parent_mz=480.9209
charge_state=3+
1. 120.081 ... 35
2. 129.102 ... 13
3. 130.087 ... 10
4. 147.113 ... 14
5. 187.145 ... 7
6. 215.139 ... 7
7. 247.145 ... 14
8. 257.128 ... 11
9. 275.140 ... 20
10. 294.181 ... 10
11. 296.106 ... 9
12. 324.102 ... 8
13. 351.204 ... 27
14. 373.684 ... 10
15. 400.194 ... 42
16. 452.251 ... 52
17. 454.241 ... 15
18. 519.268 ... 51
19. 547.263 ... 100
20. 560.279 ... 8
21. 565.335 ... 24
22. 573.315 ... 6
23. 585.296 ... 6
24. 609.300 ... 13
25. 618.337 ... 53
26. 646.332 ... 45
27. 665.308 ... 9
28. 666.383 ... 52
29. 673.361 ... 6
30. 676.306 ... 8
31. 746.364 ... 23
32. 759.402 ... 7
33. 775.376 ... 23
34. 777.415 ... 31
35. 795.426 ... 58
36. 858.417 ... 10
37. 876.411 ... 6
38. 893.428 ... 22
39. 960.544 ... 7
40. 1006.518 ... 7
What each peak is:
y1 147.113
y2 294.181
y3 351.204
y4 452.251
y5 565.335
y6 666.383
y7 795.426
b4 400.194
b5 547.263
b6 646.332
b7 775.376
y1-H2O 129.102
y1-NH3 130.087
y7-H2O 777.415
b8-H2O 858.417
a5 519.268
a6 618.337
internal TL-CO 187.145
internal TL 215.139
internal FV 247.145
immonium F 120.081
Top hit: GRGEFVETLTGFK - 0.99
Modified residues: none; Calculated monoisotopic mass: 1439.7409 Da; Error: -0.0 ppm; Share of listed intensity explained: 77%; Bonds covered: 9 of 12

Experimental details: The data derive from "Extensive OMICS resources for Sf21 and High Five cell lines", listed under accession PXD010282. Species listed for the study: Spodoptera frugiperda and Trichoplusia ni. Conditions of this sample: strain: High Five; material: cells; extract: tryptic peptides, high pH reversed-phase prefractionated; method: MaxQuant Andromeda peak list, HCD FTMS. Peptides were generated by digestion with trypsin. Processing: isotope clusters collapsed and converted to charge 1; other peaks left as measured.